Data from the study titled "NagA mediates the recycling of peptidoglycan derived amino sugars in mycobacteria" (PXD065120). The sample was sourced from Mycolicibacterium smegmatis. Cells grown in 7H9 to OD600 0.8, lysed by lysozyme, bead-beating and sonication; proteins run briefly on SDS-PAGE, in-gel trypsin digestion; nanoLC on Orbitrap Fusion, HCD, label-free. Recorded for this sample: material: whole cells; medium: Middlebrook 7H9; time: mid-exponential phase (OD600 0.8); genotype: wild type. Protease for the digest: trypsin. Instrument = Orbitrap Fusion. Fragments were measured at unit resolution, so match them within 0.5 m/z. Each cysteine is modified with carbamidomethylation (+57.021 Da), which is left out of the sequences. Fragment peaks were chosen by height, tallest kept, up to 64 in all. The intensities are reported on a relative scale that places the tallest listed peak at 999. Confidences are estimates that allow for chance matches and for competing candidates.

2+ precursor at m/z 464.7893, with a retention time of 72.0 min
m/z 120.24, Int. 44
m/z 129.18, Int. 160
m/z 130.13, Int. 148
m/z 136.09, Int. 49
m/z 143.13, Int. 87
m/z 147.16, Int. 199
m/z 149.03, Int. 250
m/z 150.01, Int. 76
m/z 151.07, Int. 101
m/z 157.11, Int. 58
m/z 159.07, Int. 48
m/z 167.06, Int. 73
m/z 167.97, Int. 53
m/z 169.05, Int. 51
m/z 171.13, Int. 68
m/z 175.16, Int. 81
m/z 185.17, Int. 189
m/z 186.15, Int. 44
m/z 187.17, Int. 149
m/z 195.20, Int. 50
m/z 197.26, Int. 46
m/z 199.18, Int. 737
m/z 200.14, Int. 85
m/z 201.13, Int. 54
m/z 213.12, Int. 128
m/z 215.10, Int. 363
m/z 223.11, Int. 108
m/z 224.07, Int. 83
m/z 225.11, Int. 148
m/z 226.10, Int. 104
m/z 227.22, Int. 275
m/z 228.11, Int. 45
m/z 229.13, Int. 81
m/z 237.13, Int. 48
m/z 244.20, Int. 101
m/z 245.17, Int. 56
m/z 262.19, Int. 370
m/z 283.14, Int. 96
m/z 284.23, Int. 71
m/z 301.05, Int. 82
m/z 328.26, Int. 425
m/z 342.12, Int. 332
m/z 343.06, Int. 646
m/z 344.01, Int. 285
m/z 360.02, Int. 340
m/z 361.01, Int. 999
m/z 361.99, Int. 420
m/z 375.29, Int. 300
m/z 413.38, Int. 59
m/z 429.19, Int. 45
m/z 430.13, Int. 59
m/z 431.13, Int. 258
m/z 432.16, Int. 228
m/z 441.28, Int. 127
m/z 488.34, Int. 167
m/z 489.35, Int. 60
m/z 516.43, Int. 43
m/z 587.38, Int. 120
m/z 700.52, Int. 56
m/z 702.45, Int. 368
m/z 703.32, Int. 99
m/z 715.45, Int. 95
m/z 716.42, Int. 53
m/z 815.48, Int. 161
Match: LLDVLLDK - 99%
Formula: C43H77N9O13; Source protein: 3-ketosteroid-9-alpha-monooxygenase, ferredoxin reductase component (kshB, A0R525); Residues: 285-292; Neutral mass: 927.564 Da; Order not fixed by the main ion series: none
Marked peaks: 129.18 y1-H2O, 147.16 y1, 199.18 a2, 227.22 b2, 244.20 y2-H2O, 262.19 y2, 342.12 b3, 375.29 y3, 413.38 a4, 441.28 b4, 488.34 y4, 489.35 y4 isotope, 587.38 y5, 702.45 y6, 703.32 y6 isotope, 815.48 y7